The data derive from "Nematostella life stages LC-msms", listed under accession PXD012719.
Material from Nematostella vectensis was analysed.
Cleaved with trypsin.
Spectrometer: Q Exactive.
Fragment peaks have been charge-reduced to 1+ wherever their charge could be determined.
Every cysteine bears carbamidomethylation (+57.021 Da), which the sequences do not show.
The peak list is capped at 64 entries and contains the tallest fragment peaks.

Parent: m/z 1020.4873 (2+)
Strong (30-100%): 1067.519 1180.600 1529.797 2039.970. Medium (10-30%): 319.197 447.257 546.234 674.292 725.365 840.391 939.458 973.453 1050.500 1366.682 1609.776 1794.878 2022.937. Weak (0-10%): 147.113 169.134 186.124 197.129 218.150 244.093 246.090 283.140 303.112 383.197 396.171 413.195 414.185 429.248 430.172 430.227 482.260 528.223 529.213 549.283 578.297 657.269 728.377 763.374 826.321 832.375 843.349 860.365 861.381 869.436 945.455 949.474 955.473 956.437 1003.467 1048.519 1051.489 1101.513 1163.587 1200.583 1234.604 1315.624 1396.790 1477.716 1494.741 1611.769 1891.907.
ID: MNGKDQWIQVDFMQTAK (0.99)
PTMs: none
Monoisotopic mass: 2038.9605 Da
Precursor mass error: -0.2 ppm
Bond coverage: 15 of 16
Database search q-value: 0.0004
Species: Nematostella vectensis
Labelled peaks: 147.113 -> y1, 186.124 -> internal GK, 218.150 -> y2, 244.093 -> internal DQ, 246.090 -> b2, 303.112 -> b3, 319.197 -> y3, 413.195 -> b4-H2O, 414.185 -> b4-NH3, 429.248 -> y4-H2O, 430.172 -> internal DQW, 430.227 -> y4-NH3, 447.257 -> y4, 528.223 -> b5-H2O, 546.234 -> b5, 578.297 -> y5, 657.269 -> b6-NH3, 674.292 -> b6, 725.365 -> y6, 832.375 -> a7, 840.391 -> y7, 843.349 -> b7-NH3, 860.365 -> b7, 869.436 -> y14^2, 939.458 -> y8, 945.455 -> a8, 956.437 -> b8-NH3, 973.453 -> b8, 1050.500 -> y9-NH3, 1067.519 -> y9, 1101.513 -> b9, 1180.600 -> y10, 1200.583 -> b10, 1366.682 -> y11, 1477.716 -> y12-NH3, 1494.741 -> y12, 1609.776 -> y13, 1794.878 -> y15, 1891.907 -> y16-NH3, 2039.970 -> precursor